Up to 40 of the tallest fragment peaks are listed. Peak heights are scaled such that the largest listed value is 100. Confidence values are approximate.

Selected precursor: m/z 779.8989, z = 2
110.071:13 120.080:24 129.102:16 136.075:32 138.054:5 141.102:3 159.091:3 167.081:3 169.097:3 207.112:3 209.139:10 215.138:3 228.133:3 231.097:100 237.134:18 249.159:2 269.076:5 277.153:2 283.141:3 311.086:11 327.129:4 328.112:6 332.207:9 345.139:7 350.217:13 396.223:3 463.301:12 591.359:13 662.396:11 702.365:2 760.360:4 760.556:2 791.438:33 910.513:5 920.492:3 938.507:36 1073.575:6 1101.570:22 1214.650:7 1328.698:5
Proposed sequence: HVIIQAEFYLNPD, 0.99
Formula: C73H107N17O21 | Theoretical neutral mass: 1557.7827 Da | Precursor mass error: +0.3 ppm | Bond coverage: 10 of 12 | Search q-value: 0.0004 | Source protein: HLA class II histocompatibility antigen, DR alpha chain (HLA-DRA, P01903) | Position in protein: 30-42 | Species: Homo sapiens | Observed mass: 1557.783 Da | Order not shown by the fragments: H1-V2, P12-D13
Annotation:
110.071 13 imm. H
120.080 24 imm. F
129.102 16 n/a
136.075 32 imm. Y
138.054 5 n/a
141.102 3 n/a
159.091 3 n/a
167.081 3 n/a
169.097 3 n/a
207.112 3 n/a
209.139 10 a2
215.138 3 n/a
228.133 3 int(LN)
231.097 100 y2
237.134 18 b2
249.159 2 int(YL-CO)
269.076 5 n/a
277.153 2 int(YL)
283.141 3 n/a
311.086 11 n/a
327.129 4 y3-H2O
328.112 6 y3-NH3
332.207 9 b3-H2O
345.139 7 y3
350.217 13 b3
396.223 3 b7++
463.301 12 b4
591.359 13 b5
662.396 11 b6
702.365 2 n/a
760.360 4 n/a
760.556 2 n/a
791.438 33 b7
910.513 5 a8
920.492 3 b8-H2O
938.507 36 b8
1073.575 6 a9
1101.570 22 b9
1214.650 7 b10
1328.698 5 b11

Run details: Taxon: Homo sapiens. HLA class I (W6/32) and class II (Tü39, L243) peptide complexes immunoaffinity purified from tissue; peptides analysed by reversed-phase nanoLC-MS/MS on LTQ Orbitrap, five technical replicates per sample; Proteome Discoverer search, unspecific cleavage, 5% FDR. The peptides were measured without protease digestion. MS/MS on LTQ Orbitrap, fragmentation by HCD.